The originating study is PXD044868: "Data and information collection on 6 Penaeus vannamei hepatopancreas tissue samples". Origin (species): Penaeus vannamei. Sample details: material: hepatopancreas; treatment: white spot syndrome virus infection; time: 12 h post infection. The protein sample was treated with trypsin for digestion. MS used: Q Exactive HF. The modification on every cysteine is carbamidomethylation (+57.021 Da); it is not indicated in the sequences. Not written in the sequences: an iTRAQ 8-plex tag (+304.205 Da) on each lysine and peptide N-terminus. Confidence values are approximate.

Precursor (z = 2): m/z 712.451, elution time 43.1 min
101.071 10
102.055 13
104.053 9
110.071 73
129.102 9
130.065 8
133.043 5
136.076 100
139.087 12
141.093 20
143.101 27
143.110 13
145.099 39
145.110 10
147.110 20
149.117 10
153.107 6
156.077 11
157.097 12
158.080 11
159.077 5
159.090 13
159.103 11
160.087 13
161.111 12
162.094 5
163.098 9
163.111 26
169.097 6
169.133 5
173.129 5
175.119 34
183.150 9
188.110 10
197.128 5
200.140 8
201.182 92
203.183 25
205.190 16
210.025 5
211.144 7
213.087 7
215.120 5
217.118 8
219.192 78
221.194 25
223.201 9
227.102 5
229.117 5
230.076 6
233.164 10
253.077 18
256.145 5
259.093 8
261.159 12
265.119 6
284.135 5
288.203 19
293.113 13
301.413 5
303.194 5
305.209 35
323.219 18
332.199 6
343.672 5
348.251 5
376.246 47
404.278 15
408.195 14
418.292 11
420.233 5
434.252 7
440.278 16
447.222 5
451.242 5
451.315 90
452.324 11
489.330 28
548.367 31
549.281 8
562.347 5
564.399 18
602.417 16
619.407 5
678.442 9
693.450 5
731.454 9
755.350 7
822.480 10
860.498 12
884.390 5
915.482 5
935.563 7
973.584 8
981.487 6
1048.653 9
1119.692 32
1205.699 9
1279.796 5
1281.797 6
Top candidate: ALLEELK (confidence 0.50); else ALIEELK (confidence 0.50)
Observed mass: 1422.887 Da
Peaks accounted for (best match):
451.315	y1
564.399	y2
822.480	y4
935.563	y5
1048.653	y6
376.246	b1
489.330	b2
602.417	b3
731.454	b4
860.498	b5
973.584	b6
348.251	a1
102.055	immonium E
305.209	whole tag